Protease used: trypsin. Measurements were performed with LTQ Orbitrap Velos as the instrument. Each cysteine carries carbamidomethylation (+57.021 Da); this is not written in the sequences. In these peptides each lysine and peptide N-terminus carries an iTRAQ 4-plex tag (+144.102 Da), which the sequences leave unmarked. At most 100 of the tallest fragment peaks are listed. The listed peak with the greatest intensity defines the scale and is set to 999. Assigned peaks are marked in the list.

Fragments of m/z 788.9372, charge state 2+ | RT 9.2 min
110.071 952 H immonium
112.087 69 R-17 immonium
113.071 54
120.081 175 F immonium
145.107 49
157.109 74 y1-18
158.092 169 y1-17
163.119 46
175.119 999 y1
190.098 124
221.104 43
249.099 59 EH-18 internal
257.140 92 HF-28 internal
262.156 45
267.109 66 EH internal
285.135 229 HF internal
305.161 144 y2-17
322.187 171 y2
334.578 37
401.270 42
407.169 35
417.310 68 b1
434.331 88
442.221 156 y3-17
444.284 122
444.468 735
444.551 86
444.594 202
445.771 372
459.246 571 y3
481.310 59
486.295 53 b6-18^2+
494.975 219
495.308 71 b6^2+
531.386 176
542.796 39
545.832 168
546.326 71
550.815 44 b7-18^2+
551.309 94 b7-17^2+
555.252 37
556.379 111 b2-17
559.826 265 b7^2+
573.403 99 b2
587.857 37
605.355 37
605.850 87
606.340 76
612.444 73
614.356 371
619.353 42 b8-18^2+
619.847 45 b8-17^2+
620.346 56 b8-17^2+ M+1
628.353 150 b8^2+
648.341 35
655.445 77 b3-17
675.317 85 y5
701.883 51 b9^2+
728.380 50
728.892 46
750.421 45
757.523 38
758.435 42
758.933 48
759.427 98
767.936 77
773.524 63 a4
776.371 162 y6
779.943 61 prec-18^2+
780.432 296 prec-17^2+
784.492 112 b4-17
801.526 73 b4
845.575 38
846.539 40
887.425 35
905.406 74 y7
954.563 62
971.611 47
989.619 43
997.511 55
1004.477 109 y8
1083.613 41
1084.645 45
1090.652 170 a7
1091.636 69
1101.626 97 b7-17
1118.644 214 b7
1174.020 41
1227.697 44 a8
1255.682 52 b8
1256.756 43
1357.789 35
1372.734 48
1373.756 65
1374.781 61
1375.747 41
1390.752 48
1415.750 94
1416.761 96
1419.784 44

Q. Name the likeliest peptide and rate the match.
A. KRVETSEHFR
Reliability: 90%

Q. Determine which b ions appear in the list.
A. b1, b2, b4, b6, b7, b8 and b9.

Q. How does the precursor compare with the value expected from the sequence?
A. The deviation from the calculated m/z of 788.9435 is -8.0 ppm.

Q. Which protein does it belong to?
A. Lamina-associated polypeptide 2, isoforms beta/gamma (TMPO, P42167), residues 260 to 269.